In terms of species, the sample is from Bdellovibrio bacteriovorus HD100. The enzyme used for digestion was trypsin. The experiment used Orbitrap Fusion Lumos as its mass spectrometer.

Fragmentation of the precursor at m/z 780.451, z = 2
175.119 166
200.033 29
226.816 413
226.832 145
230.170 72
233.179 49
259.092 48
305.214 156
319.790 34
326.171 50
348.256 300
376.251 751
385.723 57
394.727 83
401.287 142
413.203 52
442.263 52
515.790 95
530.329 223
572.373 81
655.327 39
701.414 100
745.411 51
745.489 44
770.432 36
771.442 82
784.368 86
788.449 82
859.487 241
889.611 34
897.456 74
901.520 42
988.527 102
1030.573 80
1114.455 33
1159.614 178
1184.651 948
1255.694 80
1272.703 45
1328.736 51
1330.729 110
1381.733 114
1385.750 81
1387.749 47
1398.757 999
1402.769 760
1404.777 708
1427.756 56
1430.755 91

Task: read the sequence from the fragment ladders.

Neutral precursor mass: 1558.887 Da, from m/z 780.451 at charge 2+.

Here is the y series, read from the C-terminus and starting from water plus a proton (19.018):
y1 175.119: +156.101 = R
y3 401.287: +226.168 = perhaps L/I + L/I
y4 530.329: +129.042 = E
y? 859.487: +329.158 = a gap of unknown composition
y? 988.527: +129.040 = E
y? 1184.651: +196.124 = tentatively P + V, order unknown
Gap between the last y ion and the whole peptide (MH+): 375.24 = A with the terminal +304.21

b-ion ladder, read starting at the N-terminus, from a single proton (1.007):
b1 376.251: +375.244 = A with the terminal +304.21
b3 572.373: +196.122 = tentatively P + V, order unknown
b4 701.414: +129.041 = E
b5 788.449: +87.035 = S
b7 1030.573: +242.124 = tentatively E + L/I, order unknown
b8 1159.614: +129.041 = E
b9 1272.703: +113.089 = L/I
Between the last b ion and the whole peptide (MH+ - H2O): 269.18 = tentatively L/I + R, order unknown

Between the cleavages of b 1272.703 and y 175.119, by the precursor mass: 113.08 = L/I

These singly charged ions give only part of the sequence: [+304.2071]-A[196.122 Da]ES[242.124 Da]ELLR. L stands for leucine or isoleucine, which have the same mass.

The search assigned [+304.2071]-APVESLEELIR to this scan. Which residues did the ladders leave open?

PV accounts for the 196.122 gap (calc. 196.121).
LE accounts for the 242.124 gap (calc. 242.127).
Total: 1558.889 Da calculated, 1558.887 Da from the precursor.

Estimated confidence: 99%
Matched peaks:
  175.119 y(1)+
  259.092 EE internal
  305.214 tag ion
  326.171 PVE internal
  348.256 a(1)+
  376.251 b(1)+
  401.287 y(3)+
  413.203 PVES internal
  530.329 y(4)+
  572.373 b(3)+
  655.327 PVESLE internal
  701.414 b(4)+
  770.432 b(5)-H2O+
  771.442 precursor-H2O++
  788.449 b(5)+
  859.487 y(7)+
  988.527 y(8)+
  1030.573 b(7)+
  1159.614 b(8)+
  1184.651 y(10)+
  1272.703 b(9)+